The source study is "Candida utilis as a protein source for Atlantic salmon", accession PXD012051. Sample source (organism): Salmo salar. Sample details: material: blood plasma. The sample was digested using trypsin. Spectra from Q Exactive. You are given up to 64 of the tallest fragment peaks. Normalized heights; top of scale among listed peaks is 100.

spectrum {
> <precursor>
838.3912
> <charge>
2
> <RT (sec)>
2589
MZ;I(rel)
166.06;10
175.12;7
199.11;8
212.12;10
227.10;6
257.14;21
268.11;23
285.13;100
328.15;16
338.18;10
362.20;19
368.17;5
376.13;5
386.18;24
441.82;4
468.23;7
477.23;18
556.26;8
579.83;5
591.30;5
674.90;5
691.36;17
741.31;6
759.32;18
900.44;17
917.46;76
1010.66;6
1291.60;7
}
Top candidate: FHTNC(+57.02)VPETLDNTK (0.90)
PTMs: carbamidomethylation on C5; Calculated mass: 1674.7672 Da; Mass error: +0.4 ppm; Share of listed intensity explained: 77%; Cleavages seen: 6 of 13; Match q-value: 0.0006; Precursor neutral mass: 1674.768 Da; Residues whose order the peaks leave open: F1-H2, N4-V6, P7-E8, T9-L10, N12-K14
Labelled peaks: y3 at 362.20, y4 at 477.23, y6 at 691.36, y8 at 917.46, b2 at 285.13, b3 at 386.18, b6 at 759.32, y8-NH3 at 900.44, b3-H2O at 368.17, b6-H2O at 741.31, a2 at 257.14, PE-CO internal at 199.11, PE internal at 227.10, PET internal at 328.15, PETLD internal at 556.26